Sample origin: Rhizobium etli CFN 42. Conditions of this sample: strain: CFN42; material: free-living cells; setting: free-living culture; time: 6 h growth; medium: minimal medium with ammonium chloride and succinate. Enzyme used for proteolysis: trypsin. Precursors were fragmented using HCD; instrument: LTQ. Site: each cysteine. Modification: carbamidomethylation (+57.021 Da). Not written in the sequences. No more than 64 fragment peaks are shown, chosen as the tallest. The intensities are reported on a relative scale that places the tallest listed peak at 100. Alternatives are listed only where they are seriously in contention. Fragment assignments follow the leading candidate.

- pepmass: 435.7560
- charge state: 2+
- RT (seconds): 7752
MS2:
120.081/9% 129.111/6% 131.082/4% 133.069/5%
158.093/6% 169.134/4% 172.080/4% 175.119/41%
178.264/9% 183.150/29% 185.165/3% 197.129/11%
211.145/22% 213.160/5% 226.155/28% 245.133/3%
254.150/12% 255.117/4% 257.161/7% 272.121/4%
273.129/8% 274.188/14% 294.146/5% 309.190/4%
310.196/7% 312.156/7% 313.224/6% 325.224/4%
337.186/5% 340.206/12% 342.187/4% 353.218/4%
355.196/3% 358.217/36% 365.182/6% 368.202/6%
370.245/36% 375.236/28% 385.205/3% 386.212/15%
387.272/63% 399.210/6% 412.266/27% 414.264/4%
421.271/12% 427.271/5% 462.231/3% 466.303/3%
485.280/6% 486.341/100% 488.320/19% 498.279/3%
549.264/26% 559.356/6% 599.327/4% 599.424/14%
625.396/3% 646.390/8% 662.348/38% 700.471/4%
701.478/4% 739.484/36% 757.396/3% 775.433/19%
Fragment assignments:
| m/z | ion |
|---|---|
| 175.119 | y1 +R |
| 375.236 | y3 +SI |
| 488.320 | y4 +I |
| 559.356 | y5 +A |
| 646.390 | y6 +S |
| 312.156 | b3 +(-17.03)-QIS |
| 158.093 | y1-NH3 |
| 294.146 | b3-H2O |
| 365.182 | b4-H2O |
| 197.129 | a2 |
Suggested sequence: (-17.03)-QISAISIR (strong, 95%) / (-17.03)-QLSALSLR (very weak, 5%)
Modifications: cyclisation to pyroglutamate on the N-terminus | Monoisotopic mass: 869.4971 Da | Precursor error: +0.4 ppm | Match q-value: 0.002 | Observed mass: 869.497 Da | Order taken from the database: Q1-I2, S6-I7